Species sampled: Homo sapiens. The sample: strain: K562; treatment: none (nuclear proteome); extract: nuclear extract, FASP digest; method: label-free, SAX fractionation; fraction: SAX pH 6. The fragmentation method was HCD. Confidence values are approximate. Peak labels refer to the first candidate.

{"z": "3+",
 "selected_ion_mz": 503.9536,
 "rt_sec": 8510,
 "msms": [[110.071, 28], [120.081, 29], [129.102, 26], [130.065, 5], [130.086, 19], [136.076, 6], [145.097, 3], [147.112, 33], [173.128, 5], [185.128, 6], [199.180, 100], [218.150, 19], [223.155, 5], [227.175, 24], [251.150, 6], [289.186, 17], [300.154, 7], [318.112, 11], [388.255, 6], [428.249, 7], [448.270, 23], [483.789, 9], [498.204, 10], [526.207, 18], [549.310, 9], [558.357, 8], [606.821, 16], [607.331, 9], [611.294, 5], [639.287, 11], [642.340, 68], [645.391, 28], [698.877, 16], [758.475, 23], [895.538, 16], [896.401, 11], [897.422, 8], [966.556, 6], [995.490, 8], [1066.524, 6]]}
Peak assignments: 147.11 = y1; 218.15 = y2; 289.19 = y3; 145.10 = y3^2+; 388.26 = y4; 558.36 = y6; 645.39 = y7; 758.48 = y8; 895.54 = y9; 448.27 = y9^2+; 483.79 = y10^2+; 549.31 = y11^2+; 606.82 = y12^2+; 642.34 = y13^2+; 698.88 = y14^2+; 227.18 = b2; 129.10 = y1-18; 130.09 = y1-17; 199.18 = a2; 185.13 = internal LA; 223.16 = internal HI-28; 251.15 = internal HI; 300.15 = internal LAD; 318.11 = internal ADM; 110.07 = Imm-H
Proposed sequence: LLADMAHISGLVAAK
P(correct): 99%
Chemical formula: C67H116N18O19S; Error: +0.3 ppm; Explained intensity: 78%; Protein match: Serine hydroxymethyltransferase, mitochondrial (SHMT2, P34897); Order not fixed by the main ion series: G10-L11